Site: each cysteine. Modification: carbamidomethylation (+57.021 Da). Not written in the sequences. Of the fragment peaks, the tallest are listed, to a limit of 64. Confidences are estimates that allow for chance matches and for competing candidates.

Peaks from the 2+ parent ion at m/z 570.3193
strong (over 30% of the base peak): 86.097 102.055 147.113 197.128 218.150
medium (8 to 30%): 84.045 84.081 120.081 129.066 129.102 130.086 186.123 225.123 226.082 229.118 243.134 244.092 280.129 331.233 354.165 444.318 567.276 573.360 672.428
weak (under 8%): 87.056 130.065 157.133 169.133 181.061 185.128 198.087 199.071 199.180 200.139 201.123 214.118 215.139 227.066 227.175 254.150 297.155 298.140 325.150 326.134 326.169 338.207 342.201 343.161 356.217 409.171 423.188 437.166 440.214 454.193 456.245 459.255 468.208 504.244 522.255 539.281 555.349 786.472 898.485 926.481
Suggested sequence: [Gln->pyro-Glu]-QIENVEILAK (99%)
PTMs: cyclisation to pyroglutamate on the N-terminus
Molecular formula: C51H86N12O17
Calculated mass: 1138.6234 Da
Error: +0.6 ppm
Backbone bonds with an ion: 8 of 9
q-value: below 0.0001
Species: Aliivibrio salmonicida
Observed mass: 1138.624 Da
Labelled peaks:
m/z 147.113: y(1)
m/z 218.150: y(2)
m/z 331.233: y(3)
m/z 444.318: y(4)
m/z 573.360: y(5)
m/z 672.428: y(6)
m/z 786.472: y(7)
m/z 225.123: b(2)
m/z 354.165: b(3)
m/z 468.208: b(4)
m/z 567.276: b(5)
m/z 129.102: y(1)-H2O
m/z 130.086: y(1)-NH3
m/z 200.139: y(2)-H2O
m/z 201.123: y(2)-NH3
m/z 555.349: y(5)-H2O
m/z 898.485: y(8)-NH3
m/z 84.045: a(1)
m/z 197.128: a(2)
m/z 326.169: a(3)
m/z 440.214: a(4)
m/z 539.281: a(5)
m/z 157.133: internal-LA-CO
m/z 185.128: internal-LA
m/z 186.123: internal-NV-CO
m/z 199.180: internal-IL-CO
m/z 214.118: internal-NV
m/z 215.139: internal-IE-CO
m/z 226.082: internal-EN-H2O
m/z 227.175: internal-IL
m/z 229.118: internal-VE
m/z 243.134: internal-IE
m/z 244.092: internal-EN
m/z 325.150: internal-ENV-H2O
m/z 338.207: internal-EIL-H2O
m/z 342.201: internal-VEI
m/z 343.161: internal-ENV
m/z 356.217: internal-EIL
m/z 456.245: internal-IENV
m/z 84.081: K-NH3 immonium
m/z 86.097: L/I immonium
m/z 87.056: N immonium
m/z 102.055: E immonium

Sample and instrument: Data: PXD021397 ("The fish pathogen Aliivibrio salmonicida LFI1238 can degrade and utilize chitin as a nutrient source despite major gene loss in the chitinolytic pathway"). Source species: Aliivibrio salmonicida LFI1238. Sample details: strain: LFI1238; medium: minimal medium with 1% beta-chitin as sole carbon source; time: mid-exponential phase. Proteins were cut into peptides with trypsin. Data were collected with HCD fragmentation on Q Exactive.